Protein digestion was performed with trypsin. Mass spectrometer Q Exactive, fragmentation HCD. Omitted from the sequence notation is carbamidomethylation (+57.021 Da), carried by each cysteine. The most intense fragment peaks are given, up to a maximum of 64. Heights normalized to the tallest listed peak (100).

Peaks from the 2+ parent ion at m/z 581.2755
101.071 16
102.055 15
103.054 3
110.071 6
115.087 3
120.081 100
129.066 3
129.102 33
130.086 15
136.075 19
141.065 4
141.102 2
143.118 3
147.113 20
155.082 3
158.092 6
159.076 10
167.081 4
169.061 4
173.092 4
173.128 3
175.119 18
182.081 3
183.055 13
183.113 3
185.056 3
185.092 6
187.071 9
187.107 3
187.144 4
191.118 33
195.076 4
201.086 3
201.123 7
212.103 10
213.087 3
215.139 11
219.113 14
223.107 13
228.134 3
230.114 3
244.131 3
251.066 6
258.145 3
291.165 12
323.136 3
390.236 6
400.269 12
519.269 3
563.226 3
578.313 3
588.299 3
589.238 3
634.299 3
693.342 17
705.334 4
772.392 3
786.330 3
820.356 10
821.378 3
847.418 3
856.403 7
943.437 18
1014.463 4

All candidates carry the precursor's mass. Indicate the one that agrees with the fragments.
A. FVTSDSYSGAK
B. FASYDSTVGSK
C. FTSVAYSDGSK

Choice B, FASYDSTVGSK.

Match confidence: near certain
Peak annotations:
- 147.113: y1
- 291.165: y3
- 390.236: y4
- 578.313: y6
- 693.342: y7
- 856.403: y8
- 943.437: y9
- 1014.463: y10
- 219.113: b2
- 129.102: y1-18
- 130.086: y1-17
- 191.118: a2
- 141.065: internal-AS-18
- 159.076: internal-AS
- 173.128: internal-TV-28
- 183.113: internal-TV-18
- 201.123: internal-TV
- 244.131: internal-VGS
- 258.145: internal-TVG
- 120.081: immonium F
- 136.075: immonium Y